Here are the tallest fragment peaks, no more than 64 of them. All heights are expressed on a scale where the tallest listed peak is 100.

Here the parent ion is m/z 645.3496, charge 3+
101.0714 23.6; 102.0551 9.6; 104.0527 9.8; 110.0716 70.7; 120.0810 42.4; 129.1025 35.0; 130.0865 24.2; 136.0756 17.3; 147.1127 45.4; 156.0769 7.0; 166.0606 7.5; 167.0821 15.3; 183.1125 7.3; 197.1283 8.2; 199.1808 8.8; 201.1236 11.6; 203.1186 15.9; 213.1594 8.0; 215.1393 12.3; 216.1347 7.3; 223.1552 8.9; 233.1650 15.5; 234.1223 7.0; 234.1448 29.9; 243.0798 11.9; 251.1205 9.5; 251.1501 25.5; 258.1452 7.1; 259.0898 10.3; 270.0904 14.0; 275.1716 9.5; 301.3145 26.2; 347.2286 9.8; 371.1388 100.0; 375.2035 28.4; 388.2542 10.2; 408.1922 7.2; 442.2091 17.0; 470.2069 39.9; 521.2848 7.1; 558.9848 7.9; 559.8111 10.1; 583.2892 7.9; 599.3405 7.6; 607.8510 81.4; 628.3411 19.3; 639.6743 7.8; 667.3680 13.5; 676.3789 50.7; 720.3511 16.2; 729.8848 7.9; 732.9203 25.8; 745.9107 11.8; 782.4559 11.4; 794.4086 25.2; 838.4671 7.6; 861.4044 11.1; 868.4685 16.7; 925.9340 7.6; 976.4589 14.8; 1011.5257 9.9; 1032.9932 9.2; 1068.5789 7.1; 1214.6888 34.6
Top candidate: [Gln->pyro-Glu]-QMQVLHPAARMLVELSK (prob. 99%)
Modifications: cyclisation to pyroglutamate on the N-terminus; Elemental formula: C85H144N24O23S2; Monoisotopic mass: 1933.0278 Da; Bonds covered: 9 of 16; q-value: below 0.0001; Protein: T-complex protein 1 subunit delta (Cct4, P80315); Measured neutral mass: 1933.027 Da
Annotated peaks: 101.07: Imm-Q | 102.06: Imm-E | 104.05: Imm-M | 110.07: Imm-H | 129.10: y1-H2O | 130.09: y1-NH3 | 147.11: y1 | 183.11: int(LS-H2O) | 201.12: int(LS) | 213.16: int(VL) | 216.13: y2-H2O | 223.16: int(LH-CO) | 234.14: y2 | 243.08: b2 | 251.15: int(LH) | 347.23: y3 | 371.14: b3 | 442.21: a4 | 470.21: b4 | 583.29: b5 | 599.34: y11-NH3 2+ | 607.85: y11 2+ | 639.67: precursor-NH3 3+ | 667.37: y12-H2O 2+ | 676.38: y12 2+ | 720.35: b6 | 729.88: b13 2+ | 732.92: y13 2+ | 782.46: y14 2+ | 794.41: b14 2+ | 1214.69: y11

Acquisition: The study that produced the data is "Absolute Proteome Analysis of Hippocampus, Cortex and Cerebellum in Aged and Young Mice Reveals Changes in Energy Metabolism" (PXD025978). Sampled organism(s): Mus musculus. Experimental condition: strain: C57BL/10J; extract: SDS lysate, MED FASP LysC and trypsin digest. The proteins were cleaved with trypsin. Peptides were fragmented with HCD and the spectra were recorded on Q Exactive HF.